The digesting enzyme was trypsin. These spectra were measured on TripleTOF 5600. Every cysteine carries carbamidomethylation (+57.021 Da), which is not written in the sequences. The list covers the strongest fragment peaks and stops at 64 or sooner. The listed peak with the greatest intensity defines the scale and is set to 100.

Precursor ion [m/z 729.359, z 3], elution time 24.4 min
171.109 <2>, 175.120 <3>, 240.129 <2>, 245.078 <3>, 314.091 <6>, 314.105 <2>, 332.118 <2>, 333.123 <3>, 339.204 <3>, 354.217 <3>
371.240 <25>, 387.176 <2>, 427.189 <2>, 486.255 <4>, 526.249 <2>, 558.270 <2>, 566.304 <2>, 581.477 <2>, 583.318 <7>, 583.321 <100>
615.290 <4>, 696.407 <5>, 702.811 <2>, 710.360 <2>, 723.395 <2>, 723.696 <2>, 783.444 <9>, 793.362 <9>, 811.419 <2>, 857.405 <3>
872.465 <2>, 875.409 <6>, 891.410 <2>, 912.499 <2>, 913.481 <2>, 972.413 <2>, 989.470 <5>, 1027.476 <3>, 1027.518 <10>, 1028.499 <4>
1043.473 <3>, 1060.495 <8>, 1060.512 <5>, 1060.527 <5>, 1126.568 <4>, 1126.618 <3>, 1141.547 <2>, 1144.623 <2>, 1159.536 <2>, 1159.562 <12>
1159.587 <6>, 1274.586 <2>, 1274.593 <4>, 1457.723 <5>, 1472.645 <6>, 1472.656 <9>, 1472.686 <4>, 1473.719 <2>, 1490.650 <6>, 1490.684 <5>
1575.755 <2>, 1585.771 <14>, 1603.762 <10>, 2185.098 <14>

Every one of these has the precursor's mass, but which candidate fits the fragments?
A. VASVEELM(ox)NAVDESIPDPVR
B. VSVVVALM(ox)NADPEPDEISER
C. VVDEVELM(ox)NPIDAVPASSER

Option A.

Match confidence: confident
Identified fragments: y1+ (175.120); y3+ (371.240); y5+ (583.321); y6+ (696.407); y7+ (783.444); y8+ (912.499); y9+ (1027.518); y10+ (1126.568); b2+ (171.109); b5+ (486.255); b6+ (615.290); b8+ (875.409); b9+ (989.470); b10+ (1060.495); b11+ (1159.562); b12+ (1274.593); b14+ (1490.684); b15+ (1603.762); y3-NH3+ (354.217); y5-NH3+ (566.304); b3-H2O+ (240.129); b4-H2O+ (339.204); b7-H2O+ (710.360); b8-CH4SO+ (811.419); b8-H2O+ (857.405); b9-NH3+ (972.413); b10-NH3+ (1043.473); b11-H2O+ (1141.547); b14-H2O+ (1472.656); b15-H2O+ (1585.771); a15+ (1575.755); p-NH3+++ (723.696); int(DE) (245.078); int(M(ox)NA) (333.123)